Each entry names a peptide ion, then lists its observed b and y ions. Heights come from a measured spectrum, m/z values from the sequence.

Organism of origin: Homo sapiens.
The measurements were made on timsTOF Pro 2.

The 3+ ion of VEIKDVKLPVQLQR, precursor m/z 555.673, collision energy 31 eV
229.118 = 12.0 "b2"
303.178 = 8.0 "y2"
342.202 = 11.2 "b3"
370.724 = 23.7 "y6^2+"
416.262 = 21.3 "y3"
427.266 = 21.7 "y7^2+"
463.289 = 12.0 "b8^2+"
491.314 = 16.9 "y8^2+"
540.848 = 25.3 "y9^2+"
544.320 = 76.3 "y4"
585.324 = 27.3 "b5"
598.362 = 21.3 "y10^2+"
625.379 = 12.5 "b11^2+"
643.389 = 30.1 "y5"
662.409 = 26.1 "y11^2+"
684.393 = 28.5 "b6"
718.951 = 16.5 "y12^2+"
740.441 = 100.0 "y6"
812.488 = 14.5 "b7"
853.525 = 11.2 "y7"
925.572 = 18.9 "b8"
981.620 = 10.8 "y8"
1080.689 = 8.4 "y9"
1195.716 = 4.0 "y10"
1323.811 = 8.8 "y11"

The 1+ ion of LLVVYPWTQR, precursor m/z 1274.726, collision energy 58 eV
326.244 = 28.8 "b3"
404.225 = 15.1 "y3"
425.312 = 32.9 "b4"
588.376 = 38.4 "b5"
687.357 = 100.0 "y5"
850.421 = 27.4 "y6"
949.489 = 32.9 "y7"
972.555 = 67.1 "b8"
1100.614 = 35.6 "b9"

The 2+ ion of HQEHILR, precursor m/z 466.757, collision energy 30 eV
266.125 = 22.0 "b2"
288.203 = 77.1 "y2"
395.167 = 51.4 "b3"
401.287 = 52.3 "y3"
532.226 = 22.0 "b4"
538.346 = 85.3 "y4"
645.310 = 21.1 "b5"
667.389 = 100.0 "y5"
795.447 = 85.3 "y6"

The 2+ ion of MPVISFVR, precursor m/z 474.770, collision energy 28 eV
328.169 = 43.8 "b3"
508.288 = 52.3 "y4"
621.372 = 76.9 "y5"
675.353 = 17.7 "b6"
720.440 = 100.0 "y6"
817.493 = 8.5 "y7"

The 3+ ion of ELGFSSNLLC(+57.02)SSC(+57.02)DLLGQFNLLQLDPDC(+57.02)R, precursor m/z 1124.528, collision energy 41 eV
335.150 = 34.9 "y2"
447.224 = 10.5 "b4"
450.177 = 10.5 "y3"
452.203 = 10.9 "y7^2+"
508.745 = 5.5 "y8^2+"
534.256 = 13.9 "b5"
547.229 = 100.0 "y4"
565.287 = 21.4 "y9^2+"
621.288 = 14.3 "b6"
622.309 = 4.6 "y10^2+"
662.256 = 67.2 "y5"
735.331 = 18.9 "b7"
775.340 = 26.0 "y6"
788.383 = 16.4 "y13^2+"
844.925 = 31.1 "y14^2+"
848.415 = 4.6 "b8"
903.399 = 23.5 "y7"
961.499 = 18.1 "b9"
1016.483 = 67.2 "y8"
1121.530 = 20.6 "b10"
1126.028 = 20.6 "y19^2+"
1129.567 = 18.1 "y9"
1206.043 = 10.5 "y20^2+"
1243.610 = 19.8 "y10"
1262.585 = 9.7 "y21^2+"
1295.594 = 10.9 "b12"
1376.149 = 7.1 "y23^2+"
1390.678 = 17.2 "y11"
1518.737 = 4.2 "y12"
1570.651 = 16.0 "b14"
1575.758 = 17.2 "y13"
1683.735 = 17.7 "b15"

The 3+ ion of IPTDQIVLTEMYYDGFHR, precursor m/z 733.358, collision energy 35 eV
312.178 = 26.8 "y2"
397.683 = 42.0 "y6^2+"
427.219 = 27.7 "b4"
479.214 = 100.0 "y7^2+"
516.268 = 67.9 "y4"
555.277 = 17.9 "b5"
631.295 = 52.7 "y5"
668.361 = 41.1 "b6"
716.322 = 28.6 "y11^2+"
767.430 = 10.7 "b7"
794.358 = 88.4 "y6"
880.514 = 19.6 "b8"
957.421 = 10.7 "y7"
1088.462 = 21.4 "y8"
1110.604 = 50.0 "b10"
1217.504 = 42.0 "y9"
1241.645 = 35.7 "b11"
1318.552 = 28.6 "y10"
1530.705 = 37.5 "y12"
1643.789 = 33.0 "y13"

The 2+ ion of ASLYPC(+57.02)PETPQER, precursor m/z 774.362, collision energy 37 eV
272.160 = 100.0 "b3"
435.224 = 62.9 "b4"
529.273 = 16.1 "y4"
630.321 = 41.9 "y5"
692.307 = 33.9 "b6"
856.416 = 83.9 "y7"
1016.447 = 17.7 "y8"
1113.499 = 83.9 "y9"
1276.563 = 21.0 "y10"
1389.647 = 91.9 "y11"

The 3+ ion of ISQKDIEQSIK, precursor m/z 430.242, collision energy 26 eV
347.229 = 29.2 "y3"
475.287 = 58.3 "y4"
572.304 = 13.9 "b5"
604.330 = 100.0 "y5"
960.536 = 79.2 "y8"

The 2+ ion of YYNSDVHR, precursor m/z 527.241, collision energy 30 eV
312.178 = 37.1 "y2"
327.134 = 82.5 "b2"
411.246 = 64.9 "y3"
526.273 = 42.3 "y4"
613.305 = 44.3 "y5"
727.348 = 100.0 "y6"
890.411 = 11.3 "y7"

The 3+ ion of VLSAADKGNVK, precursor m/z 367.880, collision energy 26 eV
360.224 = 11.0 "y3"
417.246 = 35.2 "y4"
445.241 = 100.0 "y9^2+"
478.264 = 62.6 "b10^2+"
501.783 = 76.9 "y10^2+"
545.341 = 26.4 "y5"
557.293 = 39.6 "b6"
660.367 = 47.2 "y6"
731.405 = 68.1 "y7"
889.474 = 65.9 "y9"